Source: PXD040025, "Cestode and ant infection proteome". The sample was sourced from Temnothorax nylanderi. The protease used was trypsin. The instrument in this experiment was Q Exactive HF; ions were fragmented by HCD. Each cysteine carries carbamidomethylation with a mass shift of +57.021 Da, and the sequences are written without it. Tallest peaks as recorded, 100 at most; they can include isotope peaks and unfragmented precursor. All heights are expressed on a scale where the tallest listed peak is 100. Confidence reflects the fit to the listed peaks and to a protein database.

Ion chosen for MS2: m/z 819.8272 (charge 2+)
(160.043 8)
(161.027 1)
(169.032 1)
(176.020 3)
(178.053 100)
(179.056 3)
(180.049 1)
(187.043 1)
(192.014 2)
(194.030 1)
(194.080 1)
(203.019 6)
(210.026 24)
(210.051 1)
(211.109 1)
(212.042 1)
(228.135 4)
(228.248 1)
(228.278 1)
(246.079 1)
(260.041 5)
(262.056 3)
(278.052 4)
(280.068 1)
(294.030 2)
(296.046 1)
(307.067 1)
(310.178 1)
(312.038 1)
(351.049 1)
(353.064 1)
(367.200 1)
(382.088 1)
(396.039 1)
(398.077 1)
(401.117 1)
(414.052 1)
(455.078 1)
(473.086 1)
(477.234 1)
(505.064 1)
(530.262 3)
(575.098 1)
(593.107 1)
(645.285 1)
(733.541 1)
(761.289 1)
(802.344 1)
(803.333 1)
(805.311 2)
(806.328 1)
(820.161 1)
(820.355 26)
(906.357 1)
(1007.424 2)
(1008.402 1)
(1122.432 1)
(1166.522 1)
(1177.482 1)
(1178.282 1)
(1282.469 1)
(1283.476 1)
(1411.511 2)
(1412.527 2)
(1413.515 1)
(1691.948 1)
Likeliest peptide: VQECDTTCDYGYK
Confidence in the match: 90%
Formula: C67H99N17O27S2
Precursor error: +3.7 ppm
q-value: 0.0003
Measured neutral mass: 1637.640 Da
Ions assigned:
211.109 → b2-NH3
228.135 → b2
310.178 → y2
367.200 → y3
530.262 → y4
645.285 → y5
761.289 → y12-H2O 2+
805.311 → y6
906.357 → y7
1007.424 → y8
1122.432 → y9
1282.469 → y10
1283.476 → y10 isotope
1411.511 → y11